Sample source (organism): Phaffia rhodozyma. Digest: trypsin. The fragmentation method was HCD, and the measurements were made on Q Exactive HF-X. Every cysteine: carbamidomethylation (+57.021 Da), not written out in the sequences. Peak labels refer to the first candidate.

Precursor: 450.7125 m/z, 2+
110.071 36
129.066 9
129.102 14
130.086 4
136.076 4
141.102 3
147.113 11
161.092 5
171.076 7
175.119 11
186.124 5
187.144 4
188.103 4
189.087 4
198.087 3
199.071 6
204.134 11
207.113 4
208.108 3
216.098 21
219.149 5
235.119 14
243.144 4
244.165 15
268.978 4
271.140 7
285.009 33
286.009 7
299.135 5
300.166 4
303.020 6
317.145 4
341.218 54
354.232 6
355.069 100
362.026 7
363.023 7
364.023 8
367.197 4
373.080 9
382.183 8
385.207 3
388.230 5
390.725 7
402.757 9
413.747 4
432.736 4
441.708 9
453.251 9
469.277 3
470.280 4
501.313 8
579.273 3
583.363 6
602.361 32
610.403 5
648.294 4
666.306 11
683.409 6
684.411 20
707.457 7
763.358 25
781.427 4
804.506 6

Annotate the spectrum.
175.119 (y1); 579.273 (y4); 666.306 (y5); 763.358 (y6); 382.183 (y6++); 235.119 (b2); 648.294 (y5-H2O); 441.708 (precursor-H2O++); 110.071 (imm H)

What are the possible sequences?
- HPSMCLR	0.95
Further peaks fit a co-eluting peptide: TNTIQPPK, 2+, precursor 449.75. Ions: 147.113 (y1); 216.098 (b2); 244.165 (y2); 317.145 (b3); 341.218 (y3); 469.277 (y4); 683.409 (y6)